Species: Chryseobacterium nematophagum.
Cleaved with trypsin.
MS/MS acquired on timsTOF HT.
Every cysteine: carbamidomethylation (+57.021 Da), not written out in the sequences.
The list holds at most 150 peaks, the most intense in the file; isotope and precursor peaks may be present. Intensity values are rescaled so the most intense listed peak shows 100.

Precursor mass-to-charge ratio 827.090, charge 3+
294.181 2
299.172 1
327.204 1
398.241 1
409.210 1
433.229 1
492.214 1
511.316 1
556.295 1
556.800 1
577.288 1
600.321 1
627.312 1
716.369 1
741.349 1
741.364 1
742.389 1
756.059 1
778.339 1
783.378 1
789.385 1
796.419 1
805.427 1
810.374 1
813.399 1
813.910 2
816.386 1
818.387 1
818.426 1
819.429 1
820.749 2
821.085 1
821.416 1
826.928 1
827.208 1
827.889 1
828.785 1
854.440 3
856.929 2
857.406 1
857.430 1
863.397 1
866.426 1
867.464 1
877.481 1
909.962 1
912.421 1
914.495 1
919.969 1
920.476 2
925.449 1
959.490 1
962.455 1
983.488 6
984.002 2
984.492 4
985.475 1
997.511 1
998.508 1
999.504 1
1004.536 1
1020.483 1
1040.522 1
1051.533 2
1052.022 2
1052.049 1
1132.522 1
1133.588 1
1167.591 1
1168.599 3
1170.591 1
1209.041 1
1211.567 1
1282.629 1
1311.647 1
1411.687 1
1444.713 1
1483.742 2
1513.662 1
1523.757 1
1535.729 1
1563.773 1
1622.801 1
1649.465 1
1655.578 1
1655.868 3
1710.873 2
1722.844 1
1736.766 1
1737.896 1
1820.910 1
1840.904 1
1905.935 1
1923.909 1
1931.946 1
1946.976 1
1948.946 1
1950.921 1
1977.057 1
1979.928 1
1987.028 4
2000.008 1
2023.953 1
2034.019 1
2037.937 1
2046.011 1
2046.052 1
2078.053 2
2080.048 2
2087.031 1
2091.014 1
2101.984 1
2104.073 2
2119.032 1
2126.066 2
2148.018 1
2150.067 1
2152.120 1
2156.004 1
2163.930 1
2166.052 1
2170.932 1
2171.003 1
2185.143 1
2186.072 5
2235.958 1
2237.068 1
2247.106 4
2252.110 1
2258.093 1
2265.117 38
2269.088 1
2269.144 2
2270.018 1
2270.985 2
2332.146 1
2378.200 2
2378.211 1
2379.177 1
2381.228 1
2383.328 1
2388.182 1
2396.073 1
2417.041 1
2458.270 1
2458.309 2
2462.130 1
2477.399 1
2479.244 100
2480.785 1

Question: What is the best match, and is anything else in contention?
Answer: TIYDFKVESLDGKEINFADFK (prob. 0.99)

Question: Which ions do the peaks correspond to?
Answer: 294.181: y2 | 409.210: y3 | 627.312: y5 | 741.349: y6 | 854.440: y7 | 983.488: y8 | 556.295: y9++ | 1168.599: y10 | 1483.742: y13 | 742.389: y13++ | 920.476: y16++ | 1987.028: y17 | 1051.533: y18++ | 2265.117: y19 | 2378.200: y20 | 867.464: b7 | 1311.647: b11 | 813.399: b14++ | 2000.008: b17 | 2186.072: b19 | 2247.106: y19-H2O | 2479.244: parent | 556.800: y9++ isotope | 984.492: y8 isotope